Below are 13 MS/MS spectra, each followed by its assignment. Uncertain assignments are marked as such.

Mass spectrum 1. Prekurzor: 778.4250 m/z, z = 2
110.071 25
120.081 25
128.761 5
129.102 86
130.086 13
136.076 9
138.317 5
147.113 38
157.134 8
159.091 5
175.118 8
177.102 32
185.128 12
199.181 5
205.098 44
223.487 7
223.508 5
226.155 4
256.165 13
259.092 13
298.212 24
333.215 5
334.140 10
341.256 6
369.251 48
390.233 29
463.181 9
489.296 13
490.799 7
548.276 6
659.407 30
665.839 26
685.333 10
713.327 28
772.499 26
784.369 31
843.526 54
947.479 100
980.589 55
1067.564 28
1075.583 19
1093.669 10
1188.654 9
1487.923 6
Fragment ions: 110.071 is Imm-H, 120.081 is Imm-F, 129.102 is y1-H2O+, 130.086 is y1-NH3+, 147.113 is y1+, 157.134 is int AL-CO, 177.102 is a2+, 185.128 is int AL, 205.098 is b2+, 259.092 is int EE, 333.215 is y3+, 334.140 is b3+, 390.233 is y4+, 463.181 is b4+, 489.296 is y5+, 490.799 is y10++, 659.407 is y7+, 685.333 is a6+, 713.327 is b6+, 772.499 is y8+, 784.369 is b7+, 843.526 is y9+, 980.589 is y10+, 1067.564 is b10+, 1093.669 is y11+
What it could be:
  GFEELHALGLVGSVK [99%]
Elemental formula: C71H114N18O21
Monoisotopic mass: 1554.8406 Da
Protein: Threonine synthase (thrC2, A0A060HT42)

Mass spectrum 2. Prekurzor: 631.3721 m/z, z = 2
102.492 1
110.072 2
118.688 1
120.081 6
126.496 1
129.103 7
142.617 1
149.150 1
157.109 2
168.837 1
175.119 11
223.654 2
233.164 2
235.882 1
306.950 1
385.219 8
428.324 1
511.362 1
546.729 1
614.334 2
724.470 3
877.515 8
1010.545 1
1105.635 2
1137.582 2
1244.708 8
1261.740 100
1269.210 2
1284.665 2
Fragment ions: 110.072 is Imm-H, 157.109 is y1-H2O+, 175.119 is y1+, 385.219 is b3+, 724.470 is b6+, 1105.635 is y9+, 1261.740 is parent+
What it could be:
  RLDLIIPHER [90%]
Elemental formula: C56H96N18O15
Monoisotopic mass: 1260.7303 Da
Protein: Nitrogen regulatory protein P-II (NVIE_014570, A0A060HJJ5)

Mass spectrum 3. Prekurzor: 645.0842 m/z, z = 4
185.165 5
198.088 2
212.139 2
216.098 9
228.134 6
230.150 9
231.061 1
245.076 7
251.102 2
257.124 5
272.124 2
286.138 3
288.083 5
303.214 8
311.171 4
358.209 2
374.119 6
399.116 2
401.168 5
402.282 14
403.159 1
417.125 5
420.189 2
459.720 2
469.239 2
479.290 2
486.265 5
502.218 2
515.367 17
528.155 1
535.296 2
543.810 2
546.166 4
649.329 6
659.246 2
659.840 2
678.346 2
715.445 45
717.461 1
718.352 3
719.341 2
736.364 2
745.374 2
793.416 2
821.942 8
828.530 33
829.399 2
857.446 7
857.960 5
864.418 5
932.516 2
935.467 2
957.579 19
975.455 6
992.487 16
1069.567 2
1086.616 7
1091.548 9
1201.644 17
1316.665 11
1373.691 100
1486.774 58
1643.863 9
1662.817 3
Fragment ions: 198.088 is int SQ-H2O, 212.139 is b2-H2O+, 216.098 is int SQ, 228.134 is int AGV, 230.150 is b2+, 231.061 is int DD, 245.076 is int DE, 251.102 is int YS, 257.124 is int QQ, 286.138 is int LGD, 288.083 is int GDD, 303.214 is y2+, 358.209 is b3+, 374.119 is int DEE, 401.168 is int LGDD, 402.282 is y3+, 417.125 is int GDDE, 420.189 is int QQY, 459.720 is b8-NH3++, 469.239 is b4-NH3+, 479.290 is y8++, 486.265 is b4+, 515.367 is y4+, 535.296 is y9-NH3++, 543.810 is y9++, 649.329 is b5+, 678.346 is y12-H2O++, 715.445 is y6+, 718.352 is b6-H2O+, 719.341 is b6-NH3+, 736.364 is b6+, 821.942 is y15++, 828.530 is y7+, 857.446 is y16++, 864.418 is b7+, 935.467 is b8+, 957.579 is y8+, 975.455 is b9-NH3+, 992.487 is b9+, 1086.616 is y9+, 1091.548 is b10+, 1201.644 is y10+, 1316.665 is y11+, 1373.691 is y12+, 1486.774 is y13+
What it could be:
  TKQQYSQAGVLGDDEELAEIVKR [99%]
Elemental formula: C110H181N31O40
Monoisotopic mass: 2576.3082 Da
Protein: Large ribosomal subunit protein uL30 (rpl30p, A0A060HK13)

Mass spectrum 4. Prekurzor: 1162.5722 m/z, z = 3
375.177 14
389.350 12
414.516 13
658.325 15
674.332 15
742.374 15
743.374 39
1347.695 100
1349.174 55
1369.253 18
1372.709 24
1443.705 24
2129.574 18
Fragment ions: 658.325 is b7+, 674.332 is y12++, 1347.695 is y12+, 1349.174 is y27++
What it could be:
  GGIEMLGMPVMGGPAAAEAGELVPMVAGNRQAFEK [60%]

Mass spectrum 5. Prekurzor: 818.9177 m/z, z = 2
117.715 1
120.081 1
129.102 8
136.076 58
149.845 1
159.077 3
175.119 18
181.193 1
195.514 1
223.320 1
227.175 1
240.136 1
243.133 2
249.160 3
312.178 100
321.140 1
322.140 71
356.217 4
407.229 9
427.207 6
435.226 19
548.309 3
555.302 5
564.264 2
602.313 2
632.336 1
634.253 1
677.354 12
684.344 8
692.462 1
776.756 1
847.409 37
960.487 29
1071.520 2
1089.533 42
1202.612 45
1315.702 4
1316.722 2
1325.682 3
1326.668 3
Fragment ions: 136.076 is Imm-Y, 159.077 is b2+, 175.119 is y1+, 227.175 is int IL, 243.133 is int LE, 312.178 is y2+, 322.140 is b3+, 356.217 is int ILE, 407.229 is a4+, 427.207 is y3+, 435.226 is b4+, 548.309 is b5+, 555.302 is y4+, 677.354 is b6+, 684.344 is y5+, 847.409 is y6+, 960.487 is y7+, 1071.520 is y8-H2O+, 1089.533 is y8+, 1202.612 is y9+, 1315.702 is y10+, 1325.682 is b11+
What it could be:
  TGYILEIYEKDHR [99%]
Elemental formula: C74H113N19O23
Monoisotopic mass: 1635.8257 Da
Protein: Uncharacterized protein (NVIE_008290, A0A060HPB3)

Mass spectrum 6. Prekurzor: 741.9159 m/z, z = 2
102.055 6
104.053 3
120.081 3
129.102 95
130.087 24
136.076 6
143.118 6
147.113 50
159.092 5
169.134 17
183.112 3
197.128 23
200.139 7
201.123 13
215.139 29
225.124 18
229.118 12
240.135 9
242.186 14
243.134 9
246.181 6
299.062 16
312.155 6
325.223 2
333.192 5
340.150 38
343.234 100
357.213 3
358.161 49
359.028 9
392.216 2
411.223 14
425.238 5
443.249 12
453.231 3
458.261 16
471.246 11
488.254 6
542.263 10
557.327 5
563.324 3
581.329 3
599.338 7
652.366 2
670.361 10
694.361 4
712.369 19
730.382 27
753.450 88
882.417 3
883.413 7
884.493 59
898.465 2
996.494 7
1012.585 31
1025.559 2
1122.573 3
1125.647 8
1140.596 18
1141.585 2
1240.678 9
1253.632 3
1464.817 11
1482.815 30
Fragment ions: 102.055 is a1+, 104.053 is Imm-M, 129.102 is y1-H2O+, 130.087 is y1-NH3+, 147.113 is y1+, 169.134 is int PV-CO, 197.128 is int PV, 201.123 is int LD-CO, 215.139 is a2+, 225.124 is b2-H2O+, 229.118 is int LD, 242.186 is int LK, 243.134 is b2+, 246.181 is y2+, 312.155 is int VDP, 325.223 is y3-H2O+, 340.150 is b3-H2O+, 343.234 is y3+, 357.213 is int DLK, 358.161 is b3+, 411.223 is int PVVD, 443.249 is a4+, 453.231 is b4-H2O+, 458.261 is y4+, 471.246 is b4+, 488.254 is int DLKM, 557.327 is y5+, 581.329 is b5-H2O+, 599.338 is b5+, 712.369 is b6-H2O+, 730.382 is b6+, 753.450 is y7+, 884.493 is y8+, 1012.585 is y9+, 1025.559 is b9+, 1122.573 is b10-H2O+, 1140.596 is b10+, 1482.815 is parent+
What it could be:
  ELDLKMPVVDPVK [99%]
Elemental formula: C67H115N15O20S
Monoisotopic mass: 1481.8164 Da
Protein: Transcription initiation factor IIB (tfb1, A0A060HC45)

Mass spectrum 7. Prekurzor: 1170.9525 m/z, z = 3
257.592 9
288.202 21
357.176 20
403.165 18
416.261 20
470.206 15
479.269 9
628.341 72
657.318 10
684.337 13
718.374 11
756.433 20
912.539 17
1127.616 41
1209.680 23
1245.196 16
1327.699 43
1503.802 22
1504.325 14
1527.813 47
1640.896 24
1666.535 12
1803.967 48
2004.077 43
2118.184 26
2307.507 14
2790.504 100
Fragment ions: 288.202 is y2+, 357.176 is b4-H2O+, 416.261 is y3+, 628.341 is y5+, 756.433 is y6+, 1127.616 is y10+, 1245.196 is y23++, 1327.699 is y12+, 1527.813 is y14+, 1640.896 is y15+, 1803.967 is y16+, 2004.077 is y18+
What it could be:
  VSTSMTINSTASTLLSLYITVAESQGVKPDQLR [90%]
Elemental formula: C151H256N40O53S
Monoisotopic mass: 3509.8287 Da
Protein: Methylmalonyl-CoA mutase, large subunit (mut, A0A060HUM7)

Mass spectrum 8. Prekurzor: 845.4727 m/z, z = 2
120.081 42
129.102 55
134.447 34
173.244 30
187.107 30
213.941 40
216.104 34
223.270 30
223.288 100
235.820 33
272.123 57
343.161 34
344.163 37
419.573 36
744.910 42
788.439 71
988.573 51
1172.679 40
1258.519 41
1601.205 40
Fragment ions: 120.081 is Imm-F, 129.102 is a2+, 272.123 is b3+, 788.439 is y7+, 988.573 is y9+, 1172.679 is y11+
What it could be:
  GVDVFALSLGQMLALR [90%]
Elemental formula: C76H128N20O21S
Monoisotopic mass: 1688.9284 Da
Protein: NFACT RNA-binding domain-containing protein (NVIE_022860, A0A060HSU3)

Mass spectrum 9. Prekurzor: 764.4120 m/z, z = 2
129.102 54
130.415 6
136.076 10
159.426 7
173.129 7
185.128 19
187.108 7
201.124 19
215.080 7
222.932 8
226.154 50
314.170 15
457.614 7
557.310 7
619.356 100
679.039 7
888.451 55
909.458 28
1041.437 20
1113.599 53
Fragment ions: 185.128 is b2+, 226.154 is int PK, 314.170 is b3+, 557.310 is y10++, 619.356 is y5+, 888.451 is y8+, 909.458 is b9+, 1113.599 is y10+
What it could be:
  IAETPKPGDPLFSR [90%]
Elemental formula: C69H110N18O21
Monoisotopic mass: 1526.8093 Da
Protein: Putative hydroxypyruvate reductase (ttuD, A0A060HNP5)

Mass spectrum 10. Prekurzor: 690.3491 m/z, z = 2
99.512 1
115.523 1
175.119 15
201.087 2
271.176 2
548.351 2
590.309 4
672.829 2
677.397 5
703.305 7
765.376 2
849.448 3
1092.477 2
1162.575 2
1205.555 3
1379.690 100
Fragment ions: 175.119 is y1+, 201.087 is b2+, 271.176 is y2-NH3+, 548.351 is y4+, 590.309 is y10++, 677.397 is y5+, 703.305 is b7+, 849.448 is y7+, 1162.575 is y10-NH3+, 1379.690 is parent+
What it could be:
  AESSRGDEFLLR [99%]
Elemental formula: C58H94N18O21
Monoisotopic mass: 1378.6841 Da
Protein: Uncharacterized protein (NVIE_005330, A0A060HDC1)

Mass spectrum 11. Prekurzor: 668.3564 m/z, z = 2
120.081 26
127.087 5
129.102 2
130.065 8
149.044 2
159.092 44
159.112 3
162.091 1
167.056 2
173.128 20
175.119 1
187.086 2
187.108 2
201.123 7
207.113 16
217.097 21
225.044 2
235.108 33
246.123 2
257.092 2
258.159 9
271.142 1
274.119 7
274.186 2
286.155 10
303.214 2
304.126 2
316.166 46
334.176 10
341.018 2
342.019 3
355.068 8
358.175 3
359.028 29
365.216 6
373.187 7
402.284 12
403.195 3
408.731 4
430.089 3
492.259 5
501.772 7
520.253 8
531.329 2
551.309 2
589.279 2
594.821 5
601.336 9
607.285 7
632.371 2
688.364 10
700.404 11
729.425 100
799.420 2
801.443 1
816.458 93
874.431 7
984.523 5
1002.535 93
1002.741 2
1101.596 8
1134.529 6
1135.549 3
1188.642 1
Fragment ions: 120.081 is Imm-F, 129.102 is y1-H2O+, 159.092 is Imm-W, 159.112 is int SV-CO, 187.108 is int SV, 207.113 is a2+, 217.097 is b2-H2O+, 235.108 is b2+, 246.123 is int WS-CO, 258.159 is int VW-CO, 274.119 is int WS, 286.155 is int VW, 303.214 is y2+, 316.166 is b3-H2O+, 334.176 is b3+, 365.216 is y6++, 373.187 is int SVW, 402.284 is y3+, 408.731 is y7++, 492.259 is a4+, 501.772 is y8++, 520.253 is b4+, 531.329 is y4+, 551.309 is y9++, 589.279 is b5-H2O+, 594.821 is y10++, 607.285 is b5+, 632.371 is y5+, 729.425 is y6+, 799.420 is y7-NH3+, 816.458 is y7+, 984.523 is y8-H2O+, 1002.535 is y8+, 1101.596 is y9+, 1188.642 is y10+
What it could be:
  FSVWSPTEVRK [99%]
Elemental formula: C62H94N16O17
Monoisotopic mass: 1334.6983 Da
Protein: Multifunctional fusion protein (rpoA, A0A060HJ87)

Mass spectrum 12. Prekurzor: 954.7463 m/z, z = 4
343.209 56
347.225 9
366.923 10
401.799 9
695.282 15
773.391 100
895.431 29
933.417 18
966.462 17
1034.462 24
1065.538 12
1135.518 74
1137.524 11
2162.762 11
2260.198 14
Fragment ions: 343.209 is y3+, 773.391 is y7+, 933.417 is y8+, 1034.462 is y9+, 1065.538 is b9+, 1135.518 is y10+
What it could be:
  AFNLAEKYQLPVIHMLDKAIANSITTC[Carbamidomethyl]PAFDPAR [60%]

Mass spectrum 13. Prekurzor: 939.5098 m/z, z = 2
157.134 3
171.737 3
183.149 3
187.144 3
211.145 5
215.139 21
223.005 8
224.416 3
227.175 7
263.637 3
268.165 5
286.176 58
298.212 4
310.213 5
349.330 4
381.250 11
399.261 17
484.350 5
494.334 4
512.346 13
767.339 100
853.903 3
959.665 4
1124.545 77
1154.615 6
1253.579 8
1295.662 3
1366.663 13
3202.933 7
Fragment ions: 183.149 is int IP-CO, 187.144 is a2+, 211.145 is int IP, 215.139 is b2+, 227.175 is int IL, 268.165 is b3-H2O+, 286.176 is b3+, 298.212 is int LAI, 381.250 is b4-H2O+, 399.261 is b4+, 484.350 is a5+, 494.334 is b5-H2O+, 512.346 is b5+, 767.339 is y6+, 1124.545 is y9+, 1253.579 is y10+, 1366.663 is y11+
What it could be:
  TLAILLEPFIPFSC[Carbamidomethyl]EK [90%]
Elemental formula: C89H140N18O24S
Monoisotopic mass: 1877.0009 Da
Protein: Methionine--tRNA ligase (metG, A0A060HIU2)

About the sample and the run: Sampled organism(s): Nitrososphaera viennensis EN76. Digestion was done with trypsin. Instrument: Q Exactive Plus. Where isotope peaks gave a fragment's charge, it was converted to its singly charged m/z.